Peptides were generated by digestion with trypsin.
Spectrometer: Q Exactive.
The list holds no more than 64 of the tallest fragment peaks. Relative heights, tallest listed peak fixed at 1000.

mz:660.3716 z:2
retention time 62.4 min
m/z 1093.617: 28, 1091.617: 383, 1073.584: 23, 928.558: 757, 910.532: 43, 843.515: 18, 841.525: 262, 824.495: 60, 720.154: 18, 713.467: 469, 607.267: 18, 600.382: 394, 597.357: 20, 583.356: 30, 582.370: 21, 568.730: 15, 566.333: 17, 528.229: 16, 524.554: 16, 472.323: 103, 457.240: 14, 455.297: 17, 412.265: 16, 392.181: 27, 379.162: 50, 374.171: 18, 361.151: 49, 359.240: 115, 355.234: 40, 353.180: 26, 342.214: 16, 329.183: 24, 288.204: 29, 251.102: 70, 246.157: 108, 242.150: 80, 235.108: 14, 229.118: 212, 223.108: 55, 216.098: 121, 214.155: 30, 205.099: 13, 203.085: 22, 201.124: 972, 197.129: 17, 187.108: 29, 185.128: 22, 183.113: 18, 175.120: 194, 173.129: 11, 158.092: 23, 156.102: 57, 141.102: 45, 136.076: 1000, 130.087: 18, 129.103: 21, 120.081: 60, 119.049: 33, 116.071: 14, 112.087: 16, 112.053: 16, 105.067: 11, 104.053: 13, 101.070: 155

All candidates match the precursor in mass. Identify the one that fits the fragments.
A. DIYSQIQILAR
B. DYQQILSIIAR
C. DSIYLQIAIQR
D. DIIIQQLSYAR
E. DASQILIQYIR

Choice A, DIYSQIQILAR. The matched b and y ions number 12 for A, 4 for B, 3 for C, 6 for D and 2 for E.

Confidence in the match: very high
Assigned peaks: 175.12 = y1, 246.16 = y2, 359.24 = y3, 472.32 = y4, 600.38 = y5, 713.47 = y6, 841.53 = y7, 928.56 = y8, 1091.62 = y9, 229.12 = b2, 392.18 = b3, 607.27 = b5, 158.09 = y1-17, 342.21 = y3-17, 455.30 = y4-17, 583.36 = y5-17, 824.50 = y7-17, 374.17 = b3-18, 201.12 = a2, 185.13 = int LA, 214.16 = int QI-28, 216.10 = int SQ, 223.11 = int YS-28, 242.15 = int QI, 251.10 = int YS, 329.18 = int SQI, 355.23 = int IQI, 361.15 = int YSQ-18, 379.16 = int YSQ, 457.24 = int SQIQ, 101.07 = Q immonium, 112.09 = R-17 immonium, 136.08 = Y immonium